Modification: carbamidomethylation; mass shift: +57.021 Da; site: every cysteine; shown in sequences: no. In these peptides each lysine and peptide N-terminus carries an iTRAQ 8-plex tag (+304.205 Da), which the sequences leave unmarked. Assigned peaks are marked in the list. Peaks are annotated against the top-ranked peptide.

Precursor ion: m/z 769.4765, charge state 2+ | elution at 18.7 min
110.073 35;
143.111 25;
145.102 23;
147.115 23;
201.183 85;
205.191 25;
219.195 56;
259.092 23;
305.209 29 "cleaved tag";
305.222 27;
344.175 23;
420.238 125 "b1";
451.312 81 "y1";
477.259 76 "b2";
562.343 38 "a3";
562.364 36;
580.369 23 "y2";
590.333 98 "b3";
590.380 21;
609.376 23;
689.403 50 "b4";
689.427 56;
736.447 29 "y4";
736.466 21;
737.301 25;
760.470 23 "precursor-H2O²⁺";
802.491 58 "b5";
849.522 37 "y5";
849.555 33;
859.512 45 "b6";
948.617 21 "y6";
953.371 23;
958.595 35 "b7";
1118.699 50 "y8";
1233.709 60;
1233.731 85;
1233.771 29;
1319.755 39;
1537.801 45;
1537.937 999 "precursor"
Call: DGIVLGVEK (confidence 0.99)
Modifications: only the fixed ones
Theoretical neutral mass: 1536.9337 Da
Error: +3.1 ppm
Intensity explained: 68%
Bonds covered: 8 of 8
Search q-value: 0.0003
Order not shown by the fragments: none

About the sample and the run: The material is from Arachis hypogaea. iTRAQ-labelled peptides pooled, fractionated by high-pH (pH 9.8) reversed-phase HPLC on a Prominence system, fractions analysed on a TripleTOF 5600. Enzyme used for proteolysis: trypsin. Instrument: TripleTOF 5600.